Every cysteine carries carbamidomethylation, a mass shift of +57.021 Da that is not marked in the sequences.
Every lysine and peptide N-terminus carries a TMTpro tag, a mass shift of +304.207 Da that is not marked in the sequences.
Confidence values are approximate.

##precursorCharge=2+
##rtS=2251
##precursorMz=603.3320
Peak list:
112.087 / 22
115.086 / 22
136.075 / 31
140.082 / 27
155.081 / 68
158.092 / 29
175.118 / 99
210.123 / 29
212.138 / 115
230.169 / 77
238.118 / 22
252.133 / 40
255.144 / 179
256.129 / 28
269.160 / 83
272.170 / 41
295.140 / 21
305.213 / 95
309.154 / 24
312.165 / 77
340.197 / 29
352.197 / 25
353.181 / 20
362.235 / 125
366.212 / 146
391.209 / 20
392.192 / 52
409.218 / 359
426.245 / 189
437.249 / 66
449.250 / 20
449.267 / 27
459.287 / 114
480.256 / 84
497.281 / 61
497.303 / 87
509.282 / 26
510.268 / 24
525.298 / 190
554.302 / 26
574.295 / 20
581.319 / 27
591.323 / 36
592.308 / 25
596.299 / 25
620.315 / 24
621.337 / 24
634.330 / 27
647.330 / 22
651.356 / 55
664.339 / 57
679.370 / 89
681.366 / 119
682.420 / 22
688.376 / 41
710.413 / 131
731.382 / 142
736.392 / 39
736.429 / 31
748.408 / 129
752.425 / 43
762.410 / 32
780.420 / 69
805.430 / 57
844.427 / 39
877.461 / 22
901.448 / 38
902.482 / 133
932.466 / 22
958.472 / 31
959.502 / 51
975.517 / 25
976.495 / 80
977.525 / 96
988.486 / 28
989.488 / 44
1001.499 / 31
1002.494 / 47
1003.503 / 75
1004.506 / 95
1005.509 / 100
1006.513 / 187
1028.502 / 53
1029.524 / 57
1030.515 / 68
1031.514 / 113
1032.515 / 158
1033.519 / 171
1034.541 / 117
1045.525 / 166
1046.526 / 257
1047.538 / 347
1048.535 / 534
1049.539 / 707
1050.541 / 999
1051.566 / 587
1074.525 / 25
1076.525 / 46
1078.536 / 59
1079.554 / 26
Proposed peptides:
* GYPGTPGPR | 0.99
Mods: only the fixed ones; Formula: C48[13C]7H85N13[15N]2O15; Calculated monoisotopic mass: 1204.6525 Da; Error: -2.5 ppm; Bond coverage: 6 of 8; Taxon: Homo sapiens; Residues whose order the peaks leave open: P3-G4, P6-G7
Explained peaks: 112.087: immonium R-NH3, 136.075: immonium Y, 158.092: y1-NH3, 175.118: y1, 255.144: y2-NH3, 272.170: y2, 305.213: cleaved tag, 312.165: y3-NH3, 362.235: b1, 409.218: y4-NH3, 426.245: y4, 497.303: a2, 509.282: y5-H2O, 510.268: y5-NH3, 525.298: b2, 664.339: y7-NH3, 679.370: b4, 681.366: y7, 752.425: a5, 762.410: b5-H2O, 780.420: b5, 844.427: y8

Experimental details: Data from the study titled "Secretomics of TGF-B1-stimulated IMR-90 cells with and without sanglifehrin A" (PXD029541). The biological material was derived from Homo sapiens. The sample: strain: IMR-90; material: lung fibroblast culture supernatant (secretome); method: TMT multiplexed, Orbitrap Fusion Lumos; extract: tryptic peptides. The proteins were cleaved with trypsin.